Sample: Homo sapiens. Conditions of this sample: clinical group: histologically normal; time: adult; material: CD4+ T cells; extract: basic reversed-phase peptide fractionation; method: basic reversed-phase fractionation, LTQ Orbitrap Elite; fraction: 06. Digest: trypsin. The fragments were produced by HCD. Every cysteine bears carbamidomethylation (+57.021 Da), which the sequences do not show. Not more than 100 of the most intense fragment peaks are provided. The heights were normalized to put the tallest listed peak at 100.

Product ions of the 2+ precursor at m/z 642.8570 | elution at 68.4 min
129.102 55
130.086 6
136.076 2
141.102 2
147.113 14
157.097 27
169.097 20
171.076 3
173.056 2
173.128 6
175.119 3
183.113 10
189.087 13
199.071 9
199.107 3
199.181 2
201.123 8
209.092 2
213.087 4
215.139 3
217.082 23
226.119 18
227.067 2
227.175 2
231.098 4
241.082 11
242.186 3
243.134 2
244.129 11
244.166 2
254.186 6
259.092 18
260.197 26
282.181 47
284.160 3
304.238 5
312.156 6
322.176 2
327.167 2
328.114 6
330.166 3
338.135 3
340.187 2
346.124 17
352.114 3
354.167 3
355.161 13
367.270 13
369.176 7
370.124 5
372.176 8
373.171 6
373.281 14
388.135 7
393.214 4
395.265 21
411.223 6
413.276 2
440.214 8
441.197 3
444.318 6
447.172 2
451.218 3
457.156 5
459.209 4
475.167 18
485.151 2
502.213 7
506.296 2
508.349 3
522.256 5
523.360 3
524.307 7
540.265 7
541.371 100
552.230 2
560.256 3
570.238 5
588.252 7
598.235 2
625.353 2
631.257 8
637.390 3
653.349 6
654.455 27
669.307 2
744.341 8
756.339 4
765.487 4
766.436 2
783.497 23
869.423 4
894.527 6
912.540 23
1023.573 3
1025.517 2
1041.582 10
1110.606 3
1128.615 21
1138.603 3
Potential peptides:
* (carb)-LSEEELPAILK 0.99
Mass error: +1.7 ppm | Share of listed intensity explained: 78%
Assigned peaks: 147.113 y1, 260.197 y2, 373.281 y3, 444.318 y4, 541.371 y5, 654.455 y6, 783.497 y7, 912.540 y8, 1041.582 y9, 1128.615 y10, 157.097 b1, 244.129 b2, 373.171 b3, 502.213 b4, 631.257 b5, 744.341 b6, 1025.517 b9, 1138.603 b10, 130.086 y1-NH3, 242.186 y2-H2O, 765.487 y7-H2O, 894.527 y8-H2O, 1023.573 y9-H2O, 1110.606 y10-H2O, 226.119 b2-H2O, 355.161 b3-H2O, 129.102 a1, 141.102 internal PA-CO, 169.097 internal PA, 189.087 internal SE-CO, 199.071 internal SE-H2O, 199.181 internal IL-CO, 215.139 internal EL-CO, 217.082 internal SE, 227.175 internal IL, 231.098 internal EE-CO, 241.082 internal EE-H2O, 243.134 internal EL, 259.092 internal EE, 282.181 internal LPA, 322.176 internal ELP-H2O, 328.114 internal SEE-H2O, 340.187 internal ELP, 346.124 internal SEE, 354.167 internal EEL-H2O, 370.124 internal EEE-H2O, 372.176 internal EEL, 388.135 internal EEE, 395.265 internal LPAI, 411.223 internal ELPA, 475.167 internal SEEE